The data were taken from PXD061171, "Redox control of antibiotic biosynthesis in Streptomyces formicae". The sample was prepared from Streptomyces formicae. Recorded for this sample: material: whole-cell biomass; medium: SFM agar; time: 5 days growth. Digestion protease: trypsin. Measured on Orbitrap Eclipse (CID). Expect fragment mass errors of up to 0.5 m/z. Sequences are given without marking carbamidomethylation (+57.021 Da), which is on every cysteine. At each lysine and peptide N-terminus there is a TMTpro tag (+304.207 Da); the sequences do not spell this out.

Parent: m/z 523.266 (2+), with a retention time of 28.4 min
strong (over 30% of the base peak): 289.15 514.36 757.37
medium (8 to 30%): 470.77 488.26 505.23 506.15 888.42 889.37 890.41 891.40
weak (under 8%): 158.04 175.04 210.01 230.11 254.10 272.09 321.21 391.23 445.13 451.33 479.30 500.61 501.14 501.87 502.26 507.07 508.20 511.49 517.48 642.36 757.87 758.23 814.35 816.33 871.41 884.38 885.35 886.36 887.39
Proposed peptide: SSYDGGR [0.98]
Elemental formula: C37[13C]7H69N11[15N]2O16
Monoisotopic mass: 1044.5161 Da
Share of listed intensity explained: 53%
Protein's organism: Streptomyces formicae
Measured neutral mass: 1044.517 Da
Stretches of unproven order: S1-S2
Assignments: y1-NH3 (158.04), y1 (175.04), y3-NH3 (272.09), y3 (289.15), a2 (451.33), b2 (479.30), precursor-H2O++ (514.36), b3 (642.36), b4 (757.37), b5 (814.35), b6 (871.41)